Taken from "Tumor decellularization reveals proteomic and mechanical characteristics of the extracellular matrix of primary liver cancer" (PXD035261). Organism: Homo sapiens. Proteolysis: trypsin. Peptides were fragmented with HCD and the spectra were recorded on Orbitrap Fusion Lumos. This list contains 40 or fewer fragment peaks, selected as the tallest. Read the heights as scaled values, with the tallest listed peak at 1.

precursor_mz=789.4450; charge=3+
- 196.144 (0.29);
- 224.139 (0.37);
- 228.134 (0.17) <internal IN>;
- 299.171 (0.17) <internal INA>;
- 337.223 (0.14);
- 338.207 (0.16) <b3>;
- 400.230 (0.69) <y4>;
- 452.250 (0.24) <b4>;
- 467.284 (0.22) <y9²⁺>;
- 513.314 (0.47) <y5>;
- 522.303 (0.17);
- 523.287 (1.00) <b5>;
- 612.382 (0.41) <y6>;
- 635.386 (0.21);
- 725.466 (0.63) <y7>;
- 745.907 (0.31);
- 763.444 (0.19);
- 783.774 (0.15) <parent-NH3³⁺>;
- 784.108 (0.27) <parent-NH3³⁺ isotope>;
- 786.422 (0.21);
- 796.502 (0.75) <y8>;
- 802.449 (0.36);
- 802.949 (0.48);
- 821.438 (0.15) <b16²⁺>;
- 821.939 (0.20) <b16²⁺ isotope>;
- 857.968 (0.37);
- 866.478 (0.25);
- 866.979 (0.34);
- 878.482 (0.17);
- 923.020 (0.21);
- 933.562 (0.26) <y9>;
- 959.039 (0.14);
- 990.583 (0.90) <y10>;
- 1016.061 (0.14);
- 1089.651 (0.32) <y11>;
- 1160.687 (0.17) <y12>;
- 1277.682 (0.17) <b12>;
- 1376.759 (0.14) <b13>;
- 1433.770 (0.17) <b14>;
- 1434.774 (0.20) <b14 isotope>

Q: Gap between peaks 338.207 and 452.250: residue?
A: The peaks are 114.043 apart, matching asparagine (N) with residue mass 114.043.

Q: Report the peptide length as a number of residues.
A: A total of 23 residues.

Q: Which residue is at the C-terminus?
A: Arginine (R)

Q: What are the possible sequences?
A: (pyro)-QLINALQINNTAVGHALVLPAGR 99%